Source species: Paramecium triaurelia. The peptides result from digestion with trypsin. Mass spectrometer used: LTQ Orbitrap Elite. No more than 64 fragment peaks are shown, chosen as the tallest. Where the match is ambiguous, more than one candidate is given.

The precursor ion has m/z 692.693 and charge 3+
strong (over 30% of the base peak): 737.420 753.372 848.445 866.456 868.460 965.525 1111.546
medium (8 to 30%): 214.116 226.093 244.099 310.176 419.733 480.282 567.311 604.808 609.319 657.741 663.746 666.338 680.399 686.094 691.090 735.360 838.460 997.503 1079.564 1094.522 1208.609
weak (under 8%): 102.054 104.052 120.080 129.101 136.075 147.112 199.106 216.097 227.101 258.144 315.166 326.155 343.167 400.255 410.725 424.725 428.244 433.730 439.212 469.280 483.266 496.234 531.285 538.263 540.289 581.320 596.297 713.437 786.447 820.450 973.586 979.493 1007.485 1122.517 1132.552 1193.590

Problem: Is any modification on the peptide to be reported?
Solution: No, none.

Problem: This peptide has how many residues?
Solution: Peptide length = 20 residues.

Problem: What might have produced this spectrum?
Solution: GMIHGIGSIVNEMGLSGIYK
ID confidence: 99%

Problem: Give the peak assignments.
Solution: imm E (102.054), imm M (104.052), y1-18 (129.101), imm Y (136.075), y1 (147.112), int(IGS) (258.144), y2 (310.176), int(GIGS) (315.166), b9-18^2+ (424.725), b9^2+ (433.730), b4 (439.212), y4 (480.282), b10^2+ (483.266), b5 (496.234), b11-18^2+ (531.285), b11^2+ (540.289), y5 (567.311), a6 (581.320), b12-17^2+ (596.297), b12^2+ (604.808), b6 (609.319), b7 (666.338), y6 (680.399), b8-18 (735.360), y7 (737.420), b8 (753.372), a9 (838.460), b9-18 (848.445), b9 (866.456), y8 (868.460), b10 (965.525), y9-18 (979.493), y9 (997.503), b11 (1079.564), y10-17 (1094.522), y10 (1111.546), y11-17 (1193.590), b12 (1208.609)

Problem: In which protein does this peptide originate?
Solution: Tricarboxylate transport protein (POCTA_138.1.T0050467, A0A8S1S447, Paramecium octaurelia), residues 144 to 163 (other genes whose proteins hold it: 3).